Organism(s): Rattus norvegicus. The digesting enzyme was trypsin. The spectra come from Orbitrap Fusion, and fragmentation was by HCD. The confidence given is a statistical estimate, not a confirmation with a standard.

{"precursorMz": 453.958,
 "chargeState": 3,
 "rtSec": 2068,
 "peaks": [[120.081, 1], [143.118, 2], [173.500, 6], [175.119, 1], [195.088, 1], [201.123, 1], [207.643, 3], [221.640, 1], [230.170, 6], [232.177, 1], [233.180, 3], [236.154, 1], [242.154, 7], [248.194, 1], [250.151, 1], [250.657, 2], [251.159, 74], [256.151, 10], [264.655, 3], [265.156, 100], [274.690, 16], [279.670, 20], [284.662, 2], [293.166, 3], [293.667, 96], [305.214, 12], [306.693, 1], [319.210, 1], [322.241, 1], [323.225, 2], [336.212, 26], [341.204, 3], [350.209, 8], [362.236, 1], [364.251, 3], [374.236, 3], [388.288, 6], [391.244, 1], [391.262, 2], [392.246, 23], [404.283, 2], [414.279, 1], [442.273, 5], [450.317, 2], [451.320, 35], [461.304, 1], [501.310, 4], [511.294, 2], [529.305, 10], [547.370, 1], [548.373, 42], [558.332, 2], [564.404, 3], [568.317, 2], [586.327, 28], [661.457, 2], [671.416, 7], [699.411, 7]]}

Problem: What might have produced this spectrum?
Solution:
- [TMTpro]-SHGLLPK[TMTpro] (confidence 99%)

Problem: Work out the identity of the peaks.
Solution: 195.088 internal-HG, 256.151 b2-H2O^2, 265.156 b2^2, 274.690 y2^2, 284.662 b3-H2O^2, 293.667 b3^2, 305.214 cleaved tag, 341.204 b4-H2O^2, 350.209 b4^2, 364.251 a1, 392.246 b1, 451.320 y1, 501.310 a2, 511.294 b2-H2O, 529.305 b2, 548.373 y2, 558.332 a3, 568.317 b3-H2O, 586.327 b3, 661.457 y3, 671.416 a4, 699.411 b4

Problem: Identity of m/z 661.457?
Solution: What appears at m/z 661.457 is y3, namely the last 3 residues (LPK), charge 1+.